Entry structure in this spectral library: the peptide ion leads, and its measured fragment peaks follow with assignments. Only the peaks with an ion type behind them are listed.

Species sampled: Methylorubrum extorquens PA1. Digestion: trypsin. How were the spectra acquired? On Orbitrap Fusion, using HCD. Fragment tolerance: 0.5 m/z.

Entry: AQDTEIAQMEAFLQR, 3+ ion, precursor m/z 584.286
157.1 ... 20 = y1-H2O+ / 175.2 ... 39 = y1+ / 183.2 ... 25 = b2-NH3+ / 200.2 ... 63 = b2+ / 303.1 ... 28 = y2+ / 416.3 ... 63 = y3+ or b4+ / 545.1 ... 32 = b5+ / 563.3 ... 66 = y4+ / 578.4 ... 54 = parent-H2O+++ / 634.4 ... 83 = y5+
658.4 ... 64 = b6+ / 729.3 ... 24 = b7+ / 745.5 ... 17 = y6-H2O+ / 763.6 ... 98 = y6+ / 857.4 ... 29 = b8+ / 894.5 ... 100 = y7+ / 895.5 ... 28 = y7+ isotope
Assignment confidence: 99%

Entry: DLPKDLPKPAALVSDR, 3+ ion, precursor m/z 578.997
201.1 ... 82 = a2+ / 414.9 ... 75 = y8++ / 454.2 ... 53 = b4+ or b8++ / 476.3 ... 48 = y4+ / 503.0 ... 58 = b9++ or y14+++ / 527.2 ... 65 = y10++ / 541.1 ... 63 = y15+++ / 589.4 ... 46 = y5+ / 641.6 ... 25 = y12++ / 660.4 ... 31 = y6+
731.6 ... 28 = y7+ / 753.9 ... 72 = y14++ / 828.6 ... 100 = y8+ / 829.5 ... 27 = y8+ isotope / 907.7 ... 29 = b8+
Assignment confidence: 99%

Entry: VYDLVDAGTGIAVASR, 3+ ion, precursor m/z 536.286
136.1 ... 23 = immonium Y / 175.1 ... 10 = y1+ / 235.1 ... 33 = a2+ / 263.2 ... 25 = b2+ / 333.1 ... 29 = y3+ / 378.1 ... 18 = b3+ / 389.0 ... 52 = b7++ / 417.3 ... 9 = b8++ / 432.2 ... 59 = y4+ / 433.4 ... 9 = y4+ isotope
491.3 ... 8 = b4+ / 503.3 ... 100 = y5+ / 504.3 ... 24 = y5+ isotope / 530.2 ... 73 = parent-H2O+++ / 616.5 ... 11 = y6+ / 673.4 ... 27 = y7+ or b14++ / 776.5 ... 52 = b7+ / 777.5 ... 19 = b7+ isotope
Assignment confidence: 99%

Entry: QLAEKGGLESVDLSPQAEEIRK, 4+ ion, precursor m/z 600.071
129.2 ... 17 = y1-H2O+ / 591.3 ... 57 = y16+++ / 595.8 ... 93 = parent-H2O++++ / 605.5 ... 79 = b12-H2O++ / 643.4 ... 100 = y11++ / 661.9 ... 22 = b13-H2O++ / 674.4 ... 48 = y5+ / 736.7 ... 40 = y13++ / 745.5 ... 40 = y6+ / 780.5 ... 26 = b8-NH3+
873.7 ... 20 = y7+ / 970.7 ... 44 = y8+
Assignment confidence: 99%